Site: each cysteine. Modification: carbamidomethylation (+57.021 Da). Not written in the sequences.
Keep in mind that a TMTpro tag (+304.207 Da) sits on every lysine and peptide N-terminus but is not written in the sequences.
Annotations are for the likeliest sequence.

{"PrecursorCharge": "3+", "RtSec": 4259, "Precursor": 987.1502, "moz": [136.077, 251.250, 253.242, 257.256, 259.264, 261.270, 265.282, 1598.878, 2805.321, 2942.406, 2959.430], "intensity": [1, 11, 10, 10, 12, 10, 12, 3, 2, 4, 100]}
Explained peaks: 136.077: imm. Y; 1598.878: y8; 2959.430: parent
Possible sequences:
1. ENCMYQACPTQDCNKK	low, 60%
Precursor neutral mass: 2958.429 Da

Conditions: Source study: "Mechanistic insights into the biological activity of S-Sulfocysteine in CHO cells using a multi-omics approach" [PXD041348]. organism=Cricetulus griseus. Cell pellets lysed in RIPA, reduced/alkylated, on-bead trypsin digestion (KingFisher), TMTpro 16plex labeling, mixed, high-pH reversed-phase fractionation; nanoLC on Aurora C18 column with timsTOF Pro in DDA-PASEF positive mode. The sample: run type: fraction series; strain: CHO-K1 GS; material: cells; extract: tryptic peptides, high pH reversed-phase fraction; fraction: fraction 3. Protein cleavage by trypsin. What were the spectra measured on? timsTOF Pro.